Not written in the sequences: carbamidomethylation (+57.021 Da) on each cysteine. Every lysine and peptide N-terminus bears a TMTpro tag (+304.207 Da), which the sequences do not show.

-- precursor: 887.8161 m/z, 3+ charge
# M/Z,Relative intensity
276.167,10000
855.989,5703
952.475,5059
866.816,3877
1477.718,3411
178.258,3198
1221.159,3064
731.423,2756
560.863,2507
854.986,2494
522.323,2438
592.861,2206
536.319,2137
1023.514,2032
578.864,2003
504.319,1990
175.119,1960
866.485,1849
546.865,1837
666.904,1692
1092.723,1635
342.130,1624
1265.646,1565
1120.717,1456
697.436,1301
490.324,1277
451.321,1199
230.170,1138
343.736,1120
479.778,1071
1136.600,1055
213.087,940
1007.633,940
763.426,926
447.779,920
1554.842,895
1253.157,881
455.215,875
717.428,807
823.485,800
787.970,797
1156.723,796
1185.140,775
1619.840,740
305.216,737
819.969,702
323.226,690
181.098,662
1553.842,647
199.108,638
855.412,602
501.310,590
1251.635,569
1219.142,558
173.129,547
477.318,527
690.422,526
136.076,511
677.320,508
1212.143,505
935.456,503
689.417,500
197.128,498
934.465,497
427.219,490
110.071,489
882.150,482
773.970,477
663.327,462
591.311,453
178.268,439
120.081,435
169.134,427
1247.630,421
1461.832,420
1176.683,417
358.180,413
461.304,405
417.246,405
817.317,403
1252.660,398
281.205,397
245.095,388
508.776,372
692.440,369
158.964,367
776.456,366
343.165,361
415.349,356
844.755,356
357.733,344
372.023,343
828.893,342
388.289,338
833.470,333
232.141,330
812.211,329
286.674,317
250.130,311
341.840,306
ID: GRPVPM(ox)LIPDELAPTYSLDTR, probability 99%
Chemical formula: C112[13C]7H194N28[15N]2O36S
Theoretical neutral mass: 2660.4168 Da
Precursor mass error: +3.6 ppm
Share of listed intensity explained: 44%
Bonds covered: 11 of 20
Protein match: Echinoderm microtubule-associated protein-like 2 (Eml2, Q7TNG5)
Position in protein: 27-47
Peak labels: 175.119 = y1+ | 276.167 = y2+ | 591.311 = y5+ | 952.475 = y8+ | 1023.514 = y9+ | 1136.600 = y10+ | 1265.646 = y11+ | 1477.718 = y13+ | 357.733 = b4++ | 479.778 = b6++ | 536.319 = b7++ | 592.861 = b8++ | 763.426 = b11++ | 819.969 = b12++ | 934.465 = y8-H2O+ | 935.456 = y8-NH3+ | 1247.630 = y11-H2O+ | 501.310 = b2-NH3+ | 697.436 = b4-NH3+ | 1007.633 = b7-CH4SO+ | 1120.717 = b8-CH4SO+ | 1461.832 = b11-CH4SO+ | 866.485 = p-CH4SO+++ | 342.130 = int. PDE | 358.180 = int. PM(ox)L | 455.215 = int. IPDE | 677.320 = int. PTYSLD | 136.076 = immonium Y | 305.216 = intact tag | 866.816 = p-CH4SO+++ isotope

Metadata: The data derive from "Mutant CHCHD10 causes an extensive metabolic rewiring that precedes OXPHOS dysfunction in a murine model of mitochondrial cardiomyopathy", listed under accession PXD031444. The analysed material came from Mus musculus. Recorded for this sample: material: heart. Digestion enzyme: trypsin. Instrument: Orbitrap Fusion Lumos, HCD.